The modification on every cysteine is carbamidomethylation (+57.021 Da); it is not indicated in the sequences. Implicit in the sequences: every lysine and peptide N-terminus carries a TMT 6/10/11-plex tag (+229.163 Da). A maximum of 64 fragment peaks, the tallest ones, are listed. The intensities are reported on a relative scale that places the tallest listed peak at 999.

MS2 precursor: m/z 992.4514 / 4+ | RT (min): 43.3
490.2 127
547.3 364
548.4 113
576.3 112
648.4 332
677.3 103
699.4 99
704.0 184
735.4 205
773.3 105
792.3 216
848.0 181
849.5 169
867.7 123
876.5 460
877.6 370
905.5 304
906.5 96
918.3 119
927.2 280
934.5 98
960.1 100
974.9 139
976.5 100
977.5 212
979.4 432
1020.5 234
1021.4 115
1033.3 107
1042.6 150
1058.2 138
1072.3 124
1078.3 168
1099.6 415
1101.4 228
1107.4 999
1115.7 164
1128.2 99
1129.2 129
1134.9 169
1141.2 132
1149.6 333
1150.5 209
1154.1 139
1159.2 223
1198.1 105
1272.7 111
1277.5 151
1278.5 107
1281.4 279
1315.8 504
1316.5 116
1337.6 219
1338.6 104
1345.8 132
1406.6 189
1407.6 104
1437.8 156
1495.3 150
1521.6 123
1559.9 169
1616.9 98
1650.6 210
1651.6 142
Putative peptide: GGTMTDLDEQEDESM[Oxidation]ETTGKDEDENSTGNK (prob. 0.99)
Modifications: oxidation on M15 | Elemental formula: C149[13C]12H259N38[15N]3O70S2 | Calculated monoisotopic mass: 3965.7722 Da | Precursor mass error: +1.1 ppm | Bonds covered: 21 of 29 | Residues the ladder does not order: G1-M4, M15-T17, D21-E22, G28-K30
Ions assigned: b20++ = 1315.8 | y12++ = 876.5 | b18-H2O++ = 1099.6 | y3 = 547.3 | b9 = 1149.6 | y4 = 648.4 | b7 = 905.5 | y19++ = 1281.4 | b8 = 1020.5 | y17++ = 1159.2 | y10 = 1337.6 | b6 = 792.3 | b13 = 1650.6 | b9 isotope = 1150.5 | y5 = 735.4 | b11 = 1406.6 | y11++ = 848.0 | y6 = 849.5 | b24++ = 1559.9 | y16++ = 1115.7 | b22++ = 1437.8 | b10 = 1277.5 | b23++ = 1495.3 | b13 isotope = 1651.6 | b17++ = 1058.2 | y20++ = 1345.8 | y2 or y7++ = 490.2 | b12 = 1521.6 | b8 isotope = 1021.4 | y3 isotope = 548.4 | b4 = 576.3 | b10 isotope = 1278.5 | y17+++ = 773.3 | b11 isotope = 1407.6 | y10 isotope = 1338.6 | b5 = 677.3 | b25++ = 1616.9 | b7 isotope = 906.5

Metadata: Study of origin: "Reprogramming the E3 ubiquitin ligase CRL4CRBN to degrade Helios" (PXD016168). The biological material was derived from Homo sapiens. Digestion enzyme: trypsin. Run on Orbitrap Fusion Lumos, fragmented with CID. Fragment tolerance: 0.5 m/z.